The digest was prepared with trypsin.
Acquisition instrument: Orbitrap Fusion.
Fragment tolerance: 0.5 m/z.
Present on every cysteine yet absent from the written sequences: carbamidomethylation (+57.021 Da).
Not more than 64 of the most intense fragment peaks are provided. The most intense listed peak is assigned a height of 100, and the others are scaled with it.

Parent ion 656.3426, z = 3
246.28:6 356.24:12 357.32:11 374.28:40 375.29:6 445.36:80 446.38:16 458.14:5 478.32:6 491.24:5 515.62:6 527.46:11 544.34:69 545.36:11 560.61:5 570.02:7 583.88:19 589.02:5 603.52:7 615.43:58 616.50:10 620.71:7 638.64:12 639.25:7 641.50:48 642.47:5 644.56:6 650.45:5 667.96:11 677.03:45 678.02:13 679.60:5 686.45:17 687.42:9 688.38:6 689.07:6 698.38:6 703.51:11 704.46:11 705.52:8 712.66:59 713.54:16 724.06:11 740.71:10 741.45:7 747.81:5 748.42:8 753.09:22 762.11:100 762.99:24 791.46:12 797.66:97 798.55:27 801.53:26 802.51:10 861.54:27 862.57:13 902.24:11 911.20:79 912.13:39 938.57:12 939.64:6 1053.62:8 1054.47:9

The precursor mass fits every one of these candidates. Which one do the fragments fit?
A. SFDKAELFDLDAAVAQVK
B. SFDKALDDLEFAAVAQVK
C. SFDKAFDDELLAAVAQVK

A fits best. The matched b and y ions number 24 for A, 15 for B and 15 for C.

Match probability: 99%
Peaks accounted for:
246.28 → y2
374.28 → y3
445.36 → y4
544.34 → y5
615.43 → y6
686.45 → y7
801.53 → y8
515.62 → y10++
589.02 → y11++
478.32 → b4
791.46 → b7
938.57 → b8
1053.62 → b9
527.46 → b9++
583.88 → b10++
641.50 → b11++
677.03 → b12++
712.66 → b13++
762.11 → b14++
797.66 → b15++
861.54 → b16++
911.20 → b17++
356.24 → y3-H2O
667.96 → b12-H2O++
703.51 → b13-H2O++
753.09 → b14-H2O++
902.24 → b17-H2O++
375.29 → y3 iso1
446.38 → y4 iso1
545.36 → y5 iso1
616.50 → y6 iso1
687.42 → y7 iso1
802.51 → y8 iso1
939.64 → b8 iso1